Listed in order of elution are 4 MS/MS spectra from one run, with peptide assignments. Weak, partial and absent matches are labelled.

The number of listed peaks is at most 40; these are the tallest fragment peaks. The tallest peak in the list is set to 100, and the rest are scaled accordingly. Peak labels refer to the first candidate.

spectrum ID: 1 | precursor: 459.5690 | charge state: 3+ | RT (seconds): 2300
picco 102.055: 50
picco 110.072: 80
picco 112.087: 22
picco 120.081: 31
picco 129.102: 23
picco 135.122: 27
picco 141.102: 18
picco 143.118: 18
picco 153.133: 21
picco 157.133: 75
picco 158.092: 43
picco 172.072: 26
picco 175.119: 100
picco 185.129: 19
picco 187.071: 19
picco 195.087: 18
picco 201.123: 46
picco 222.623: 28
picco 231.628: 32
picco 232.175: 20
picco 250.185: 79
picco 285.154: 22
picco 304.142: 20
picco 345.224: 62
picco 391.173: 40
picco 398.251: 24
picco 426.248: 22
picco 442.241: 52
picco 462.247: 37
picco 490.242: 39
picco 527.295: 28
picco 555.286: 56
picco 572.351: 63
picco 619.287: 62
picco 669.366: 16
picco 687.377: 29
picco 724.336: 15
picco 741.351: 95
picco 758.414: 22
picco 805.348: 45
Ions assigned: 175.119 -> y1+ +R | 345.224 -> y3+ +GL | 572.351 -> y5+ +IN | 687.377 -> y6+ +D | 758.414 -> y7+ +A | 304.142 -> b2+ +RM[Oxidation] | 391.173 -> b3+ +S | 490.242 -> b4+ +V | 619.287 -> b5+ +E | 805.348 -> b7+ +AD | 158.092 -> y1-NH3+ | 442.241 -> y4-NH3+ | 669.366 -> y6-H2O+ | 426.248 -> b4-CH4SO+ | 555.286 -> b5-CH4SO+ | 741.351 -> b7-CH4SO+ | 462.247 -> a4+ | 285.154 -> internal ING | 102.055 -> immonium E | 112.087 -> immonium R-NH3
Top hit: RM[Oxidation]SVEADINGLR
Estimated probability: 99%
Runners-up: none in contention
PTMs: oxidation on M2; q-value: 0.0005; Measured neutral mass: 1375.685 Da

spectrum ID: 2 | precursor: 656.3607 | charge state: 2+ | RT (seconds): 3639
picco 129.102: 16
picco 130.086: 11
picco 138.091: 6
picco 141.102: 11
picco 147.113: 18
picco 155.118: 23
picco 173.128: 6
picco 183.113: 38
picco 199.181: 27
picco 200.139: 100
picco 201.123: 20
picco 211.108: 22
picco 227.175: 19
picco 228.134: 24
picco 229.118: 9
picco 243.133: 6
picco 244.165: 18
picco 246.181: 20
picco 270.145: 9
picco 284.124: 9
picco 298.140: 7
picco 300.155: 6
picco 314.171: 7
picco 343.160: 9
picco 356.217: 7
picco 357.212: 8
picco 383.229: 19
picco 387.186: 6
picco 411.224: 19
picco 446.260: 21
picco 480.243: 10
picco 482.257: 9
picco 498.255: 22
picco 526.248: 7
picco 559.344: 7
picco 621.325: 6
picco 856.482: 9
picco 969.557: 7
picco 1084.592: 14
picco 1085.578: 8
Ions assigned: 147.113 -> y1+ +K | 246.181 -> y2+ +V | 446.260 -> y4+ +AE | 559.344 -> y5+ +I | 856.482 -> y8+ +D[Dehydrated]SI | 969.557 -> y9+ +L | 1084.592 -> y10+ +D | 228.134 -> b2+ +NL | 343.160 -> b3+ +D | 129.102 -> y1-H2O+ | 130.086 -> y1-NH3+ | 357.212 -> y3-H2O+ | 211.108 -> b2-NH3+ | 200.139 -> a2+ | 173.128 -> internal SI-CO | 183.113 -> internal SI-H2O | 199.181 -> internal II-CO | 201.123 -> internal SI | 227.175 -> internal II | 229.118 -> internal LD | 298.140 -> internal LD[Dehydrated]S | 300.155 -> internal AEV | 314.171 -> internal IAE | 411.224 -> internal LD[Dehydrated]SI
Top hit: NLDLD[Dehydrated]SIIAEVK
Estimated probability: 65%
Runners-up: NLDLDS[Dehydrated]IIAEVK (prob. 20%)
The doubt is over which residue is modified.
Measured neutral mass: 1310.707 Da

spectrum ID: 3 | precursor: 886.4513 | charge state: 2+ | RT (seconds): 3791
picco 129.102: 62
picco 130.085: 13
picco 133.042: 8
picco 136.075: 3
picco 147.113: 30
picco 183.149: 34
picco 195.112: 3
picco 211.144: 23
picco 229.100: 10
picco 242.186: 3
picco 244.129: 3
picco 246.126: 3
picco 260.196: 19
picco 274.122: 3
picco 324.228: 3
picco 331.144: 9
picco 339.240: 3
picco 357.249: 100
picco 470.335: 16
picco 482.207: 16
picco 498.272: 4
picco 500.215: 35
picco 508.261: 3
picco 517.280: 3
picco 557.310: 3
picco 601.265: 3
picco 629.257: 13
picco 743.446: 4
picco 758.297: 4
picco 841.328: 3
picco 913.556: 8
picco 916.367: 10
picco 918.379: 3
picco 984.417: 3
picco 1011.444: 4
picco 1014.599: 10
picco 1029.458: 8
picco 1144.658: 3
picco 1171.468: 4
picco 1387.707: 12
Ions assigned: 147.113 -> y1+ +K | 260.196 -> y2+ +L | 357.249 -> y3+ +P | 470.335 -> y4+ +L | 743.446 -> y6+ +C[Carbamidomethyl]L | 913.556 -> y8+ +GL | 1014.599 -> y9+ +T | 1387.707 -> y12+ +DEE | 500.215 -> b4+ | 629.257 -> b5+ +E | 758.297 -> b6+ +E | 916.367 -> b8+ +TG | 1029.458 -> b9+ +L | 129.102 -> y1-H2O+ | 130.085 -> y1-NH3+ | 242.186 -> y2-H2O+ | 339.240 -> y3-H2O+ | 482.207 -> b4-H2O+ | 841.328 -> b7-H2O+ | 1011.444 -> b9-H2O+ | 1171.468 -> b10-H2O+ | 229.100 -> a2+ | 601.265 -> a5+ | 183.149 -> internal LP-CO | 211.144 -> internal LP | 244.129 -> internal KD | 246.126 -> internal LC[Carbamidomethyl]-CO | 274.122 -> internal LC[Carbamidomethyl] | 324.228 -> internal LLP | 331.144 -> internal GLC[Carbamidomethyl] | 133.042 -> immonium C(cam)
Top hit: C[Pyro-carbamidomethyl]IKDEETGLC[Carbamidomethyl]LLPLK
Estimated probability: 70%
Runners-up: none in contention
Measured neutral mass: 1770.888 Da

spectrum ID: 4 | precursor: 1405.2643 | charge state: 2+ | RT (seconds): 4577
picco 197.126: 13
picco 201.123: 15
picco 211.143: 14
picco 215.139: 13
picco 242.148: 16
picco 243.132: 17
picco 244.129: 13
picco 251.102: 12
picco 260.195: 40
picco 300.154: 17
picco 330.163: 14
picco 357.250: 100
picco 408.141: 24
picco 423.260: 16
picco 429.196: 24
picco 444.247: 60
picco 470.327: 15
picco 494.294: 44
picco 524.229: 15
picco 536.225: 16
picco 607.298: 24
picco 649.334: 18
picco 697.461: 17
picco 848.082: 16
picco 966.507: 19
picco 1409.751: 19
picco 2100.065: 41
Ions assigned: 260.195 -> y2+ +IK | 357.250 -> y3+ +P | 470.327 -> y4+ +I | 697.461 -> y6+ +LN | 201.123 -> b2+ +SI | 444.247 -> b4+ +KD | 607.298 -> b5+ +Y | 197.126 -> internal TL-H2O | 211.143 -> internal IP | 215.139 -> internal TL | 242.148 -> internal LQ | 243.132 -> internal EL | 244.129 -> internal KD | 251.102 -> internal SY | 300.154 -> internal GLE | 408.141 -> internal DYE
Top hit: SIKDYELQLASYTSGLETLLNIPIK
Estimated probability: 90%
Runners-up: none in contention
PTMs: none; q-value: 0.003; Measured neutral mass: 2808.514 Da

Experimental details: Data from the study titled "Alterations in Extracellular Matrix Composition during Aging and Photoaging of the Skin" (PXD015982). The material is from Homo sapiens. Cryo-milled skin was extracted step-wise into a cellular fraction (NaCl/CHAPS), a soluble ECM fraction (chaotrope) and an insoluble ECM fraction (CNBr digest). Each fraction was digested by FASP with trypsin and analysed by nanoLC C18 120-min gradient on an LTQ Orbitrap Velos with top-20 CID. Sample conditions: material: skin, inner arm (sun-protected). The peptides come from proteins digested with trypsin. Spectra were acquired on LTQ Orbitrap Velos.